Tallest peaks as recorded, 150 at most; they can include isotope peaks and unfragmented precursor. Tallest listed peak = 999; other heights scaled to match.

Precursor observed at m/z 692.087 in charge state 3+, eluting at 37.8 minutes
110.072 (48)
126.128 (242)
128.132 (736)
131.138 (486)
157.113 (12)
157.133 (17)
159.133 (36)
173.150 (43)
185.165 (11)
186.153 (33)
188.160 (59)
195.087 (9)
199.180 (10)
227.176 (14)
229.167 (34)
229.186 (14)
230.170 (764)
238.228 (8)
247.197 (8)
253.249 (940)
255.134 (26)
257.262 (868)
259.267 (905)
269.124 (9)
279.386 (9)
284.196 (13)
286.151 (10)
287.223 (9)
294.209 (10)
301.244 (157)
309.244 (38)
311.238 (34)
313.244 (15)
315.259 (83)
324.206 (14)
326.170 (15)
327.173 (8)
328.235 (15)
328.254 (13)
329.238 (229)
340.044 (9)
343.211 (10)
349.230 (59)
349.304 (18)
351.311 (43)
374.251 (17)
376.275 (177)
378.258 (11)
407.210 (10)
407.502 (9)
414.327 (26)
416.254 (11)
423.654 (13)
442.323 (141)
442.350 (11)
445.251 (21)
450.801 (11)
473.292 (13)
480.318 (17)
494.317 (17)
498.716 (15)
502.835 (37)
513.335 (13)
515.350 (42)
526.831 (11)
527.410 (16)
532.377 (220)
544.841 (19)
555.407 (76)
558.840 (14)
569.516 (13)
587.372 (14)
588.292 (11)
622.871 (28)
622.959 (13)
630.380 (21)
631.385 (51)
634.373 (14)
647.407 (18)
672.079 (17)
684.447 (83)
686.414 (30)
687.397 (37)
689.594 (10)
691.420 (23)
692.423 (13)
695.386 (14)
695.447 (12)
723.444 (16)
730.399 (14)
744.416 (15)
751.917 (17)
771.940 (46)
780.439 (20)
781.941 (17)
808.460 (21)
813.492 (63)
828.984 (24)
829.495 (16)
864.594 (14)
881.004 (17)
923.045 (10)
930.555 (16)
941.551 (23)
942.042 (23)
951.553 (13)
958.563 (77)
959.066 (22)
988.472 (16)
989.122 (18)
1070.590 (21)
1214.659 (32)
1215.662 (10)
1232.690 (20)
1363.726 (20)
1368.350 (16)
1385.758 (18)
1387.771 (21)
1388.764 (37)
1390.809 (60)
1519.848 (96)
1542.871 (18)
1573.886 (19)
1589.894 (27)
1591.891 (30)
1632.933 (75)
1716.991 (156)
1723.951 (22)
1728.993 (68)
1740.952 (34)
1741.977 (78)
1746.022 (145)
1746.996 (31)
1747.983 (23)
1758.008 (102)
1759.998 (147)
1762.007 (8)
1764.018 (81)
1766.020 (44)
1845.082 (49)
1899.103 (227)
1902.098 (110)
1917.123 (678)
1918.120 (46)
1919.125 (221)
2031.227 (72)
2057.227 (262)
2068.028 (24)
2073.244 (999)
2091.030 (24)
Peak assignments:
126.128,reporter ion
128.132,reporter ion
131.138,reporter ion
230.170,intact tag
301.244,a1
324.206,y3^2
329.238,b1
376.275,y1
414.327,a2
442.323,b2
494.317,y4-NH3^2
502.835,y4^2
515.350,y2-NH3
527.410,a3
532.377,y2
555.407,b3
558.840,y5-NH3^2
622.871,y6-NH3^2
630.380,y3-NH3
631.385,y6^2
647.407,y3
684.447,b4
686.414,p-NH3^3
687.397,y7-NH3^2
730.399,int QEK[TMT6plex]D
751.917,y8-NH3^2
771.940,b9^2
808.460,y9-NH3^2
813.492,b5
941.551,b6
1070.590,b7
1390.809,y7
1519.848,y8
1542.871,b9
1632.933,y9
1728.993,y10-NH3
1746.022,y10
Proposed peptide: [TMT6plex]-VLLEEQEK[TMT6plex]DRK[TMT6plex] (99%)
Modifications: a TMT 6/10/11-plex tag on the N-terminus, a TMT 6/10/11-plex tag on K8 and a TMT 6/10/11-plex tag on K11 | Theoretical neutral mass: 2073.2402 Da | Explained intensity: 35% | Cleavages seen: 10 of 10 | Stretches of unproven order: none

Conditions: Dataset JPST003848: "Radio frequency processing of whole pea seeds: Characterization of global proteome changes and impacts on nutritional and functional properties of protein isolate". The analysed material came from Lathyrus oleraceus subsp. oleraceus. Recorded for this sample: material: seed protein isolate. Proteins were subjected to digestion with trypsin. MS instrument: Q Exactive.